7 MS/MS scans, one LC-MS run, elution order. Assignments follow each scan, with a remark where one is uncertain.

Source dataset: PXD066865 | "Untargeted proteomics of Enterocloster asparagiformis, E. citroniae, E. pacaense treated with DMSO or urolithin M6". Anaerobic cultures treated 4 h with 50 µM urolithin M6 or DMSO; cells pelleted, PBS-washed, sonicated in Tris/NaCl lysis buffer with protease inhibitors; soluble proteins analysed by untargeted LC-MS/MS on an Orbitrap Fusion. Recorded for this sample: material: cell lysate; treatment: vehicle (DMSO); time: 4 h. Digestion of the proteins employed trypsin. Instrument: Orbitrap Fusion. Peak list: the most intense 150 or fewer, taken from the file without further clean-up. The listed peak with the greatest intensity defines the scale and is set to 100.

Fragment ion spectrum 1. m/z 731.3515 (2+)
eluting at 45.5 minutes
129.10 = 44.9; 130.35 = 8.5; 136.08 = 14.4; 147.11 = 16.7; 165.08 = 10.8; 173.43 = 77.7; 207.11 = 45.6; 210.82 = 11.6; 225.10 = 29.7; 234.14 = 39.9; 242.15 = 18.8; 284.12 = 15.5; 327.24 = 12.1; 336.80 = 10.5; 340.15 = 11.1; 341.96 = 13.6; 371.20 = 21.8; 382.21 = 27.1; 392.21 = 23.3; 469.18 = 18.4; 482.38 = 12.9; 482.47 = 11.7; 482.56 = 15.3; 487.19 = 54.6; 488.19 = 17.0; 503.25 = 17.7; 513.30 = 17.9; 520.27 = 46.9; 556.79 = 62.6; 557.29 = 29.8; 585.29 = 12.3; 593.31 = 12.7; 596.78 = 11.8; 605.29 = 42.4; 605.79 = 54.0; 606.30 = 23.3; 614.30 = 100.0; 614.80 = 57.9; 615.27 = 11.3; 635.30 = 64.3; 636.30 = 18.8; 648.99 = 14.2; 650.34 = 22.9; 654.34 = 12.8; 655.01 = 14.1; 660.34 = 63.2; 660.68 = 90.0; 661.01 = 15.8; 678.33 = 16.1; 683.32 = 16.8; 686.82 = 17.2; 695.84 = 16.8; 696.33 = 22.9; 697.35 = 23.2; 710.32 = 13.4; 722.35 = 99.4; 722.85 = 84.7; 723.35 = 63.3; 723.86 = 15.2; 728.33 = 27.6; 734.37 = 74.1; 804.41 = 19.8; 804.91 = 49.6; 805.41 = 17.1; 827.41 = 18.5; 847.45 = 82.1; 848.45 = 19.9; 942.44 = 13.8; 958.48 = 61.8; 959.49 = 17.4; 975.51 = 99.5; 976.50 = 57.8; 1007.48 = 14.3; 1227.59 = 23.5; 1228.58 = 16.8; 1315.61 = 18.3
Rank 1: AYDHQLVDQSASK, 0.99
Explained intensity: 67%; Observed mass: 1460.688 Da
Annotated peaks: y11 2+ at 614.30; y9 at 975.51; precursor-H2O 2+ at 722.35; precursor-H2O 2+ isotope at 722.85; y8 at 847.45; y7 at 734.37; y6 at 635.30; precursor-H2O 2+ 2nd isotope at 723.35; y10 2+ at 556.79; y9-NH3 at 958.48; y11 2+ isotope at 614.80; y9 isotope at 976.50; b4 at 487.19; y11-NH3 2+ at 605.79; y5 at 520.27; a2 at 207.11; y1-H2O at 129.10; y11-H2O 2+ at 605.29; y2 at 234.14; y10 2+ isotope at 557.29; b6 at 728.33; y11 at 1227.59; y11-NH3 2+ isotope at 606.30; y4 at 392.21; y8 isotope at 848.45; y6 isotope at 636.30; int(QL) at 242.15; b7 at 827.41; b4-H2O at 469.18; y5-NH3 at 503.25; y9-NH3 isotope at 959.49; y12-H2O 2+ at 686.82; b4 isotope at 488.19; y12 2+ at 695.84; y1 at 147.11; precursor-H2O 2+ 3rd isotope at 723.86; imm(Y) at 136.08; b8 at 942.44; b6-H2O at 710.32

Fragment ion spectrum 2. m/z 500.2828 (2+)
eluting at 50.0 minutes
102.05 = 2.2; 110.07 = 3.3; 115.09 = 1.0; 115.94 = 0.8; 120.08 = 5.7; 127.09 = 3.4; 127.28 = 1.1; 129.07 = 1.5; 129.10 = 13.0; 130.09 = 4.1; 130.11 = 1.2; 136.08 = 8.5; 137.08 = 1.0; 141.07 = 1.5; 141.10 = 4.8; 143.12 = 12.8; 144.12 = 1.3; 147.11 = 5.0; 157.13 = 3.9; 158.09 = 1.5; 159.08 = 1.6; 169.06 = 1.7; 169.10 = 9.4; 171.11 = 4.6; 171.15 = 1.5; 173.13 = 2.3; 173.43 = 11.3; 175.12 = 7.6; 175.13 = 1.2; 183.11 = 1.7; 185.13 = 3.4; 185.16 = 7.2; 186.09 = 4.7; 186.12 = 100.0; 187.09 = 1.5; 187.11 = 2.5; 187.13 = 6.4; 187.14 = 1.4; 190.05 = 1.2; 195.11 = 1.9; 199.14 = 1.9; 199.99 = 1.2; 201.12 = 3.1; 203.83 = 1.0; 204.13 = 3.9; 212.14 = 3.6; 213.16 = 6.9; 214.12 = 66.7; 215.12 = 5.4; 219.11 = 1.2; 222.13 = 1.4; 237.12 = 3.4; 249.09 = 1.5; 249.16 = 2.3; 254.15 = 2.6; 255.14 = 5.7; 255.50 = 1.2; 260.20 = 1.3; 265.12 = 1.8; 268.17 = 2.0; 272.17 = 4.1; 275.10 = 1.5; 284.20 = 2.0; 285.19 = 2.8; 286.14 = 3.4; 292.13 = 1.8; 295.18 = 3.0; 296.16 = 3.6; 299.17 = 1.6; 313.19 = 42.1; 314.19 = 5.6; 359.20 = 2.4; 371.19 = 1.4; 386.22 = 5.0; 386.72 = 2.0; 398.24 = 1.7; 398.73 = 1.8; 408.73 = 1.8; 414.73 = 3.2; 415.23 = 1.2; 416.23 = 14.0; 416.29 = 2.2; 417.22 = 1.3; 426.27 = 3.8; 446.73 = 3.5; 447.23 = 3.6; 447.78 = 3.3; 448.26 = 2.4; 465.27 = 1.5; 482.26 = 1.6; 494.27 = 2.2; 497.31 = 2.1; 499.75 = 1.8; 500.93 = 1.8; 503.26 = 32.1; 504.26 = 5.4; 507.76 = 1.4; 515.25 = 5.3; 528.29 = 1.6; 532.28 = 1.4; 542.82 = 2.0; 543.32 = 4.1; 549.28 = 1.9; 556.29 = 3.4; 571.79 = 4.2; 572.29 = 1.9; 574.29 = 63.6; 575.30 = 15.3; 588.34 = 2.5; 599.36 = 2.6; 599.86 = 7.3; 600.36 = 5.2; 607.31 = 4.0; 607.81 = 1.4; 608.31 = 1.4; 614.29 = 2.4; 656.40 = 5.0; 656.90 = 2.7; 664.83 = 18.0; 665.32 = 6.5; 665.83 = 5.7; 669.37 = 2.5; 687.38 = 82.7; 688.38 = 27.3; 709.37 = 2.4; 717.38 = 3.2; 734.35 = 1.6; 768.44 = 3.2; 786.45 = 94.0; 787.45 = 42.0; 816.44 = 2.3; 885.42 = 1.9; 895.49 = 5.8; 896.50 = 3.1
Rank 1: NVVLASGSPR, 0.99
Explained intensity: 69%; Observed mass: 998.551 Da
Annotated peaks: a2 at 186.12; y8 at 786.45; y7 at 687.38; b2 at 214.12; y6 at 574.29; b3 at 313.19; y8 isotope at 787.45; y5 at 503.26; y7 isotope at 688.38; y6 isotope at 575.30; y4 at 416.23; y1 at 175.12; int(VL-CO) at 185.16; int(VL) at 213.16; a2 isotope at 187.13; y2-NH3 at 255.14; b3 isotope at 314.19; b2 isotope at 215.12; y5 isotope at 504.26; y2 at 272.17; int(LA-CO) at 157.13; b4 at 426.27; b3-NH3 at 296.16; int(LA) at 185.13; y6-H2O at 556.29; y8-H2O at 768.44; b3-H2O at 295.18; a3 at 285.19; y7-H2O at 669.37; y3 at 359.20; b5 at 497.31; int(VLA) at 284.20; int(VV) at 199.14; int(AS) at 159.08; int(AS-H2O) at 141.07; int(VV-CO) at 171.15; y1-NH3 at 158.09

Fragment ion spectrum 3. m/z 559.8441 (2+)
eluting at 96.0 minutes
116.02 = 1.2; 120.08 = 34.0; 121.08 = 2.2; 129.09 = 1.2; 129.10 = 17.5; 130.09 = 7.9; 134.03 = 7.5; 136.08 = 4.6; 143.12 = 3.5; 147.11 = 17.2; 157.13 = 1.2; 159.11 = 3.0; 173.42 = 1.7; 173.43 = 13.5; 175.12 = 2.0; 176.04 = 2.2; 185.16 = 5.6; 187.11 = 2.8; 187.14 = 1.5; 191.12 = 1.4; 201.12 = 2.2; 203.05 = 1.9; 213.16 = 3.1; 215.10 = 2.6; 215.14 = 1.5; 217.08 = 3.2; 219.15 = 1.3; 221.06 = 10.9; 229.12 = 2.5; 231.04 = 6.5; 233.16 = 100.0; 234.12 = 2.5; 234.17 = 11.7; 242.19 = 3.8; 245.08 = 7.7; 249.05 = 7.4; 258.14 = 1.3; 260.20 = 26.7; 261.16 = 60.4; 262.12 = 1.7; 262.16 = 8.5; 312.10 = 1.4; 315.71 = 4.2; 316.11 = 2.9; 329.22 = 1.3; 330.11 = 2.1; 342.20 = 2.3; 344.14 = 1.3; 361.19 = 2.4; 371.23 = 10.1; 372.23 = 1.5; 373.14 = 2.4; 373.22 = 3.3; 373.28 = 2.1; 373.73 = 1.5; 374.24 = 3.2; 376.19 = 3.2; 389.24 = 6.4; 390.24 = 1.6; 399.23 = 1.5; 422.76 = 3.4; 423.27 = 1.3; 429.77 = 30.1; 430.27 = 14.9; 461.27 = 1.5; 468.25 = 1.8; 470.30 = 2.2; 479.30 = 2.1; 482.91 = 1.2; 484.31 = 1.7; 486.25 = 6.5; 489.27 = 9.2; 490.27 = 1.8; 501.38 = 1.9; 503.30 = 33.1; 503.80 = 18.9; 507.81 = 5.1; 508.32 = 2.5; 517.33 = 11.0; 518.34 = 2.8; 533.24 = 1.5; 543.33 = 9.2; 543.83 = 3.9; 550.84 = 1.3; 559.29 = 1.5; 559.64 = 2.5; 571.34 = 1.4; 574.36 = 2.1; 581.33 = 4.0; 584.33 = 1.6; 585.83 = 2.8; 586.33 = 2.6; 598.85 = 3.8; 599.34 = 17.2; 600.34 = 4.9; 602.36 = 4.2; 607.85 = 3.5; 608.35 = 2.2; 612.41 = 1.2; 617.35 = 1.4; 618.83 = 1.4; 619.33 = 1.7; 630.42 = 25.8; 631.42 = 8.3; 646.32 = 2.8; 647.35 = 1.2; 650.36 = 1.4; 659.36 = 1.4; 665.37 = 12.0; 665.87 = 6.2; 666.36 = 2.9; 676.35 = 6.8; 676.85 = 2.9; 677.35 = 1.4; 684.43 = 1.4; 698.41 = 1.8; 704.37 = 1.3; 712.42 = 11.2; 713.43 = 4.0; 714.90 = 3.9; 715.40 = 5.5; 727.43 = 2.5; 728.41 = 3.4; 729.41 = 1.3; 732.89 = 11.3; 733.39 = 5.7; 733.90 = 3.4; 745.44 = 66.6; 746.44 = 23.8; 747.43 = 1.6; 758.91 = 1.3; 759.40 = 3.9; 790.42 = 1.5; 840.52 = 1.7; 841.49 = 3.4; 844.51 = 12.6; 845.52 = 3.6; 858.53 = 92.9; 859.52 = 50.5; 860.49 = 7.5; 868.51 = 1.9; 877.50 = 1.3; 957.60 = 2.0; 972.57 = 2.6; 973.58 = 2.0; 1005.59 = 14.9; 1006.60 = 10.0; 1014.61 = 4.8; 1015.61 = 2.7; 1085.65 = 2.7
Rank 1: LFIDIKEIK, 0.99
Explained intensity: 65%; Observed mass: 1117.674 Da
Annotated peaks: a2 at 233.16; y7 at 858.53; y6 at 745.44; b2 at 261.16; imm(F) at 120.08; y8 2+ at 503.30; y7 2+ at 429.77; y2 at 260.20; y5 at 630.42; y6 isotope at 746.44; y8 2+ isotope at 503.80; y1-H2O at 129.10; y1 at 147.11; y8 at 1005.59; y7 2+ isotope at 430.27; a2 isotope at 234.17; y4 at 517.33; y3-H2O at 371.23; y8 isotope at 1006.60; b4 at 489.27; b2 isotope at 262.16; y5 isotope at 631.42; y1-NH3 at 130.09; int(DIKE) at 486.25; y3 at 389.24; b5 at 602.36; y5 2+ at 315.71; y2-H2O at 242.19; y6-NH3 at 728.41; y6 2+ at 373.22; b3 at 374.24; int(FID) at 376.19; y4 isotope at 518.34; b8 at 972.57; int(ID) at 229.12; y6-H2O at 727.43; int(IDI) at 342.20; int(IDIK) at 470.30; int(ID-CO) at 201.12; imm(F) isotope at 121.08; a5 at 574.36; b8 isotope at 973.58; b4 isotope at 490.27; int(IKEI) at 484.31; y7-H2O at 840.52; y3 isotope at 390.24; y3-H2O isotope at 372.23; y6 2+ isotope at 373.73; precursor-H2O 2+ at 550.84; int(KE) at 258.14; y5-H2O at 612.41

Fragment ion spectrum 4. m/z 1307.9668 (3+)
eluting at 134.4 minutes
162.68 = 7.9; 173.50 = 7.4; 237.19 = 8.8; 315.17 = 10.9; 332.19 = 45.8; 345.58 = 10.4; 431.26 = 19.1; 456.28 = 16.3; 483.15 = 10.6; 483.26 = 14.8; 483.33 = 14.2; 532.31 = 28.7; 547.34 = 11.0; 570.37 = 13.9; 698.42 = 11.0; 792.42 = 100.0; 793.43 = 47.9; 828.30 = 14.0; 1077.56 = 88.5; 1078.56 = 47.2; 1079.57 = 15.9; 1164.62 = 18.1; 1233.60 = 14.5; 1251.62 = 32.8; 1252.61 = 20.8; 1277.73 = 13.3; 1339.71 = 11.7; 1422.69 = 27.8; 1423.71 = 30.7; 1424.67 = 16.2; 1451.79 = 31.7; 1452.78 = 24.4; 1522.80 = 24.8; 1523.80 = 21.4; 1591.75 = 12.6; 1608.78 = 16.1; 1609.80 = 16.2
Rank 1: LITQLFGDRMYIANATGC[+58.0055]SSIWGNSSPSTPYTVNAK, 0.90
Observed mass: 3920.879 Da
Annotated peaks: y7 at 792.42; y10 at 1077.56; y7 isotope at 793.43; y10 isotope at 1078.56; y3 at 332.19; y12 at 1251.62; b12 at 1451.79; y5 at 532.31; y14 at 1422.69; b13 at 1522.80; b12 isotope at 1452.78; b13 isotope at 1523.80; y4 at 431.26; b4 at 456.28; y15 at 1608.78; y10 2nd isotope at 1079.57; y12-H2O at 1233.60; y15-NH3 at 1591.75; b6-H2O at 698.42; y3-NH3 at 315.17

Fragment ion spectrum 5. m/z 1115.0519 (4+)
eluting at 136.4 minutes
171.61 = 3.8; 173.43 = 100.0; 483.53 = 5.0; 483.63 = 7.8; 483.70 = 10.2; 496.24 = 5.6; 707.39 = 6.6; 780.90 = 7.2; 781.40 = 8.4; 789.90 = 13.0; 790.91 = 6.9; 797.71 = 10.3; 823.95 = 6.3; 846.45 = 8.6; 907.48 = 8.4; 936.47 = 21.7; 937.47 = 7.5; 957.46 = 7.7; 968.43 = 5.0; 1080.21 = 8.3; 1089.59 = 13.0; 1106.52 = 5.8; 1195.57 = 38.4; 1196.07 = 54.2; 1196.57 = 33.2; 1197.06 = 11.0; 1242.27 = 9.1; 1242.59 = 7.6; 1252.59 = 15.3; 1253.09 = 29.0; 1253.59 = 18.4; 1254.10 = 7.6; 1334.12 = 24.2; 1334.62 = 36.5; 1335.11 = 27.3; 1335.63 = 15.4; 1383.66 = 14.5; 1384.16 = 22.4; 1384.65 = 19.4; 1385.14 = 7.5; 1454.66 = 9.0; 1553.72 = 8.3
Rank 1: AKIDLSQYGITGTTEIVYNPSYETLFEEETKPTLEGYEK, 0.60
Observed mass: 4456.178 Da
Annotated peaks: y20 2+ isotope at 1196.07; y20 2+ at 1195.57; y22 2+ isotope at 1334.62; y20 2+ 2nd isotope at 1196.57; y21 2+ isotope at 1253.09; y22 2+ at 1334.12; y23 2+ isotope at 1384.16; y8 at 936.47; y23 2+ 2nd isotope at 1384.65; y21 2+ 2nd isotope at 1253.59; y21 2+ at 1252.59; y23 2+ at 1383.66; b10 at 1089.59; b15 2+ at 789.90; b16 2+ at 846.45; b15-H2O 2+ isotope at 781.40; y16 2+ at 957.46; y23 2+ 3rd isotope at 1385.14; y8 isotope at 937.47; b15-H2O 2+ at 780.90; y4 at 496.24

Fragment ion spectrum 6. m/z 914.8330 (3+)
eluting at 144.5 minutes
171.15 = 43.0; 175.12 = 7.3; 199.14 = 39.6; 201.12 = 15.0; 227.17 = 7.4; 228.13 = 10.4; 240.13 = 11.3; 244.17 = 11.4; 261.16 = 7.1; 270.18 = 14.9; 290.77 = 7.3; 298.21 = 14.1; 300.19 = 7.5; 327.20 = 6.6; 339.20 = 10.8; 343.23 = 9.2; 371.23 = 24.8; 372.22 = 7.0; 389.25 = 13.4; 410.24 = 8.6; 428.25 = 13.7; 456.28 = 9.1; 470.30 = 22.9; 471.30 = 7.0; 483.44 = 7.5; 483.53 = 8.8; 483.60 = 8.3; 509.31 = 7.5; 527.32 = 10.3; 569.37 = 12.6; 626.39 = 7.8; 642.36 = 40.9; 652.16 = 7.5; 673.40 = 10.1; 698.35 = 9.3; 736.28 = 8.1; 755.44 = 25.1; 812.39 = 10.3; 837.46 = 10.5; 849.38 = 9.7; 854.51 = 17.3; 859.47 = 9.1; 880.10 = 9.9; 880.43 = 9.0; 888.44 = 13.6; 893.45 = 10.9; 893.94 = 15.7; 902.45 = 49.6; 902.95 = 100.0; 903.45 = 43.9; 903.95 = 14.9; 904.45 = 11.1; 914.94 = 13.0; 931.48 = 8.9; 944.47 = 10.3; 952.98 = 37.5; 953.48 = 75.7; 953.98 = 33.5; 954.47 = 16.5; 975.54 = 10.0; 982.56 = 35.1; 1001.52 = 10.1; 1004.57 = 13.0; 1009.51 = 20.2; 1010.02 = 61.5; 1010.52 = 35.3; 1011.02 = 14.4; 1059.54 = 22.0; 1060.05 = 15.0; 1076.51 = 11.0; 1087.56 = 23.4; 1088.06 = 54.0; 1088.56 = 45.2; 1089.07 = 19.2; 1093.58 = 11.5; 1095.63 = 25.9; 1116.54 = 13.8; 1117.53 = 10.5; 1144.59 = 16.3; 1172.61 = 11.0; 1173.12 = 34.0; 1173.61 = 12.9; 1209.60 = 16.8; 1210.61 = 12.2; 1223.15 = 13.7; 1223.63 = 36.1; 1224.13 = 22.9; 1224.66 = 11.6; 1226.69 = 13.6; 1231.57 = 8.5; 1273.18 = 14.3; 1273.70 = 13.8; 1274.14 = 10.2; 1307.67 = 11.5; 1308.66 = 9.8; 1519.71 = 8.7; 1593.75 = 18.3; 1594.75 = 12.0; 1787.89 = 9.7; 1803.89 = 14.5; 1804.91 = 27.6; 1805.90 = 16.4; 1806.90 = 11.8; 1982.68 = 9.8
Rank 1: VVVTGLGVITPIGNDVDSFWNGIKNK, 0.99
Explained intensity: 50%; Observed mass: 2741.477 Da
Annotated peaks: y16 2+ isotope at 902.95; y17 2+ isotope at 953.48; y20 2+ isotope at 1088.06; y16 2+ at 902.45; y20 2+ 2nd isotope at 1088.56; y16 2+ 2nd isotope at 903.45; a2 at 171.15; b2 at 199.14; y17 2+ at 952.98; y17 2+ 2nd isotope at 953.98; y16 isotope at 1804.91; int(VTGL) at 371.23; y20 2+ at 1087.56; y18 2+ at 1009.51; y20 2+ 3rd isotope at 1089.07; y14 at 1593.75; y16 2nd isotope at 1805.90; y16-NH3 2+ at 893.94; int(LGV) at 270.18; y16 at 1803.89; b3 at 298.21; y23 2+ at 1223.15; y3 at 389.25; b6 at 569.37; y14 isotope at 1594.75; y16 3rd isotope at 1806.90; y11 at 1307.67; y9 at 1093.58; y22 2+ at 1172.61; y16-H2O 2+ at 893.45; int(GLG) at 228.13; y17-NH3 2+ at 944.47; y6 at 673.40; b5 at 456.28; y7 at 859.47; y13-NH3 at 1519.71; b7 at 626.39; int(VVT) at 300.19; y2 at 261.16; y3-NH3 at 372.22; int(GLGV) at 327.20

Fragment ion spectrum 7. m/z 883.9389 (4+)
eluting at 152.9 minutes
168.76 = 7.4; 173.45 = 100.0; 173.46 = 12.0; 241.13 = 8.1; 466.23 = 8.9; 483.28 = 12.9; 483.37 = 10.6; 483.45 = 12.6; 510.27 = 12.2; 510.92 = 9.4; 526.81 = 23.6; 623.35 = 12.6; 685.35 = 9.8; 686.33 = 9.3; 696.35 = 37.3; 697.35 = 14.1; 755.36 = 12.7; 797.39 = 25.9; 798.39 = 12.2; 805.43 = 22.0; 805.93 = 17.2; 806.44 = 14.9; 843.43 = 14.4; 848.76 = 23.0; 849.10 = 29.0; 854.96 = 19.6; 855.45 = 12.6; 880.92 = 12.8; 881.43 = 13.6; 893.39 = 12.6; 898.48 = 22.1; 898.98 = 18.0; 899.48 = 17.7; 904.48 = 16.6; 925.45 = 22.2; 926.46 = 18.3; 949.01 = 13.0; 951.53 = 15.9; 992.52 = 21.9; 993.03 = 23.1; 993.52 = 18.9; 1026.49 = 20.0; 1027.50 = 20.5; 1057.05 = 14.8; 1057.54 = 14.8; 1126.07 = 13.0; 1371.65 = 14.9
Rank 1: GYAGLLEEEIVDMESTSVSDTINKGGTILYTAR, 0.90
Explained intensity: 33%; Observed mass: 3531.726 Da
Annotated peaks: y19 2+ isotope at 993.03; y17 2+ at 898.48; y15 2+ at 805.43; y19 2+ at 992.52; y16 2+ at 854.96; y19 2+ 2nd isotope at 993.52; y17 2+ isotope at 898.98; y17 2+ 2nd isotope at 899.48; y15 2+ isotope at 805.93; y9 at 951.53; y20 2+ isotope at 1057.54; y20 2+ at 1057.05; y18 2+ at 949.01; y16 2+ isotope at 855.45; y5 at 623.35; y4 at 510.27